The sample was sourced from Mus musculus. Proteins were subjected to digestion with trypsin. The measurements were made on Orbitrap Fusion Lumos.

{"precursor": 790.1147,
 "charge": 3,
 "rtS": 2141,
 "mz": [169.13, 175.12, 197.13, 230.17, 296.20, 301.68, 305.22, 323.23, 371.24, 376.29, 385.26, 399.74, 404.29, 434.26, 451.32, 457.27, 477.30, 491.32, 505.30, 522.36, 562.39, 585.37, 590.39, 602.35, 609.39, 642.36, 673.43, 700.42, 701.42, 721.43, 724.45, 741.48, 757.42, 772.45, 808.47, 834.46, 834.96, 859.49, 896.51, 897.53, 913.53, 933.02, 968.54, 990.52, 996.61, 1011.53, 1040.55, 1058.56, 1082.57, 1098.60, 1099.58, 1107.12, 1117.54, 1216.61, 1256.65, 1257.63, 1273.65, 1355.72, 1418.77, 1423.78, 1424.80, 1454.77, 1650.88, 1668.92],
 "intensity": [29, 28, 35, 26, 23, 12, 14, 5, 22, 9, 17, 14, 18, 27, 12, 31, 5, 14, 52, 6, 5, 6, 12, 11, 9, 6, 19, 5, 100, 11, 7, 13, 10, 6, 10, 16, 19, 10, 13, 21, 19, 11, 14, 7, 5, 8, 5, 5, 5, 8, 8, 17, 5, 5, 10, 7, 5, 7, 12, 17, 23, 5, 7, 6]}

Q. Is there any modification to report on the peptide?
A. Yes: a TMTpro tag on the N-terminus.

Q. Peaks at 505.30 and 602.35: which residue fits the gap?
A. The spacing comes out at 97.05. That corresponds to proline (P), residue mass 97.05.

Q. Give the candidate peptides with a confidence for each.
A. [TMTpro]-EAPVPVVVSSADGDTVRPLR, confident, 99%

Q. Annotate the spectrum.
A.
int PV-CO 169.13
y_1 175.12
int PV 197.13
int VPV 296.20
whole tag 305.22
y_6^2 371.24
y_3 385.26
b_1 434.26
y_8^2 457.27
a_2 477.30
b_2 505.30
b_3 602.35
a_4 673.43
b_4 701.42
y_6-NH3 724.45
y_6 741.48
y_16^2 834.46
y_16^2 13C 834.96
y_8-NH3 896.51
b_6 897.53
y_8 913.53
b_7 996.61
y_9-NH3 1011.53
y_10-NH3 1082.57
y_12 1273.65
y_14-NH3 1454.77
y_16-NH3 1650.88

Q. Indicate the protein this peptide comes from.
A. Serine/threonine-protein kinase LMTK3 (Lmtk3, Q5XJV6), residues 1272 to 1291.

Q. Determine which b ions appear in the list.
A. b1, b2, b3, b4, b6 and b7.

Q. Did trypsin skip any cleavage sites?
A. None.

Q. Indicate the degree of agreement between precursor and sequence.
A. The calculated m/z equals 790.1100; accordingly, the error equals +5.9 ppm.